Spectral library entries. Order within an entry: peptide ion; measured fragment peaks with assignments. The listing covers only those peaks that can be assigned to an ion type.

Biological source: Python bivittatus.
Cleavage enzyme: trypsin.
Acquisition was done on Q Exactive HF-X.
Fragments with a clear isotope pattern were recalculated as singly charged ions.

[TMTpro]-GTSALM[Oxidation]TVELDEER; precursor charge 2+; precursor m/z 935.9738
1870.937   999 <p>,
1445.711   46 <y13-CH4SO>,
1438.746   35 <b11>,
1374.743   77 <b11-CH4SO>,
1344.662   63 <y12-CH4SO>,
1257.634   49 <y11-CH4SO>,
1210.631   36 <b9>,
1186.596   72 <y10-CH4SO>,
1146.632   67 <b9-CH4SO>,
1073.511   98 <y9-CH4SO>,
990.473   85 <y8>,
973.448   40 <y8-NH3>,
889.426   93 <y7>,
881.472   53 <b6>,
817.475   58 <b6-CH4SO>,
790.358   58 <y6>,
734.437   174 <b5>,
706.442   72 <a5>,
661.315   153 <y5>,
621.353   158 <b4>,
550.316   85 <b3>,
548.232   44 <y4>,
463.283   79 <b2>,
433.204   366 <y3>,
362.236   80 <b1>,
305.214   60 <intact tag>,
304.161   204 <y2>,
175.119   251 <y1>
Conf.: near certain, 99%

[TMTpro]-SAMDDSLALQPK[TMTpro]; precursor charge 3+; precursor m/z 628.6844
1208.614   15 <b9>,
1095.531   160 <b8>,
1067.533   12 <a8>,
1024.494   131 <b7>,
1006.484   82 <b7-H2O>,
996.500   39 <a7>,
911.410   616 <b6>,
893.399   558 <b6-H2O>,
883.414   48 <a6>,
860.552   10 <y5>,
824.378   254 <b5>,
806.367   33 <b5-H2O>,
789.516   18 <y4>,
709.351   143 <b4>,
676.432   20 <y3>,
659.404   102 <y3-NH3>,
658.421   100 <y3-H2O>,
594.325   182 <b3>,
548.373   999 <y2>,
463.284   110 <b2>,
451.320   234 <y1>,
445.273   12 <b2-H2O>,
392.247   46 <b1>,
362.101   14 <internal MDD>,
318.093   12 <internal DDS>,
305.214   83 <intact tag>,
300.083   61 <internal DDS-H2O>,
247.075   12 <internal MD>,
242.150   44 <internal LQ>,
231.061   32 <internal DD>,
203.066   11 <internal DS>,
201.123   13 <internal SL>,
185.128   50 <internal LA>,
185.056   16 <internal DS-H2O>,
173.128   11 <internal SL-CO>,
157.134   63 <internal LA-CO>
Conf.: near certain, 99%